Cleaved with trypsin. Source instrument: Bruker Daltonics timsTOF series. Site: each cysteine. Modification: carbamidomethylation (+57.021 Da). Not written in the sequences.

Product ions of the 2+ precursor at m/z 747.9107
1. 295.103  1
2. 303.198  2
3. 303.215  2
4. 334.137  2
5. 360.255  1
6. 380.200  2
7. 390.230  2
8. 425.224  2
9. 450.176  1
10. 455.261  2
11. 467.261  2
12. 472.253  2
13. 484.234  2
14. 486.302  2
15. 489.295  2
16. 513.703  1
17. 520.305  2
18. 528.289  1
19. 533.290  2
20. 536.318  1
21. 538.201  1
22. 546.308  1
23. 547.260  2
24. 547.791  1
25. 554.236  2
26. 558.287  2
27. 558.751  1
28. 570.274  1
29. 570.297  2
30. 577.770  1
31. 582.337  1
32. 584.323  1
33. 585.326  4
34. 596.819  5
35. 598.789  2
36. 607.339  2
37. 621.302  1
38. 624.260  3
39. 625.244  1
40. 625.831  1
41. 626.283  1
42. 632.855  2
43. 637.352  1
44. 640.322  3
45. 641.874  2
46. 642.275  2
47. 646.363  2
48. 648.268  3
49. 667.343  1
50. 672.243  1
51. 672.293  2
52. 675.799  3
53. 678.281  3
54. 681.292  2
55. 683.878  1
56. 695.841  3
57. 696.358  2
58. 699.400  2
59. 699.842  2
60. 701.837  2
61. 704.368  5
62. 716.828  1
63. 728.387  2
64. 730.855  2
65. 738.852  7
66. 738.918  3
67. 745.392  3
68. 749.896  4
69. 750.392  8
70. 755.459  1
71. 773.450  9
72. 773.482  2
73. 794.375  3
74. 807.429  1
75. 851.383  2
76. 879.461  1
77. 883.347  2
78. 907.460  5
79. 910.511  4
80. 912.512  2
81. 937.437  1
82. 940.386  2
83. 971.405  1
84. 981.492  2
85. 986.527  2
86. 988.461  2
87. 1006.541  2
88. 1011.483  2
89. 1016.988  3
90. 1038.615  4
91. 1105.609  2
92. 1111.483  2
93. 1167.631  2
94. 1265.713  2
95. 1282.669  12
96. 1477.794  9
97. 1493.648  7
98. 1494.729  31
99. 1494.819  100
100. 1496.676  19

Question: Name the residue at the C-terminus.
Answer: It is lysine (K).

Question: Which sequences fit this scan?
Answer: LVDEKHGQVVSVGK
Posterior probability: 0.99

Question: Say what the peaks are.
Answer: 303.198 y3, 390.230 y4, 489.295 y5, 584.323 y11²⁺, 585.326 b5, 596.819 b11²⁺, 637.352 b12-H2O²⁺, 646.363 b12²⁺, 699.400 y7-NH3, 704.368 b6-H2O, 738.918 precursor-H2O²⁺, 773.450 y8, 879.461 a8, 907.460 b8, 910.511 y9, 1006.541 b9, 1038.615 y10, 1105.609 b10, 1167.631 y11, 1282.669 y12, 1494.819 precursor

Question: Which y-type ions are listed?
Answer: y3, y4, y5, y8, y9, y10, y11 and y12.

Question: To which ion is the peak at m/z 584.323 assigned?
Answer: m/z 584.323 = y11²⁺; the last 11 residues (EKHGQVVSVGK), charge 2+.

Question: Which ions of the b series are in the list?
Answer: b5, b8, b9, b10, b11 and b12.